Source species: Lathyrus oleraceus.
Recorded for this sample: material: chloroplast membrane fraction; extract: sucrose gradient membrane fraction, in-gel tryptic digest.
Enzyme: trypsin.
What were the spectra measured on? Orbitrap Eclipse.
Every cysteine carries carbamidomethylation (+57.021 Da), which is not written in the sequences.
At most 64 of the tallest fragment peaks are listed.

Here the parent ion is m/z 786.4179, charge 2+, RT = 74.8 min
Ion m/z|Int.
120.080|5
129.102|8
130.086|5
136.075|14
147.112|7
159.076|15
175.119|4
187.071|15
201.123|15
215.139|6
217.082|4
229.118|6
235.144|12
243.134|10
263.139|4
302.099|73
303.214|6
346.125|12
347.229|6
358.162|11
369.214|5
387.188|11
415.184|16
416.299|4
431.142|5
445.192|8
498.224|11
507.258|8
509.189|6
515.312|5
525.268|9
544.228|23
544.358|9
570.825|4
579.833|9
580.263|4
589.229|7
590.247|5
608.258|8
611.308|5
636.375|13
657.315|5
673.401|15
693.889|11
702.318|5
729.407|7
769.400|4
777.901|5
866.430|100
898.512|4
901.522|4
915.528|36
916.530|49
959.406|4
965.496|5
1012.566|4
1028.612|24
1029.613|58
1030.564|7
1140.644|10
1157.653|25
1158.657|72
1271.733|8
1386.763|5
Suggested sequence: DADIEIELEQLRK [99%]
Formula: C67H114N18O25; Theoretical neutral mass: 1570.8203 Da; Intensity explained: 36%; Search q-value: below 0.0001; Taxon: Pisum sativum
What each peak is: 129.102 [y1-H2O]; 130.086 [y1-NH3]; 147.112 [y1]; 159.076 [a2]; 187.071 [b2]; 302.099 [b3]; 303.214 [y2]; 358.162 [int DIE]; 387.188 [a4]; 415.184 [b4]; 416.299 [y3]; 544.228 [b5]; 544.358 [y4]; 657.315 [b6]; 673.401 [y5]; 777.901 [parent-NH3++]; 915.528 [y7]; 1028.612 [y8]; 1157.653 [y9]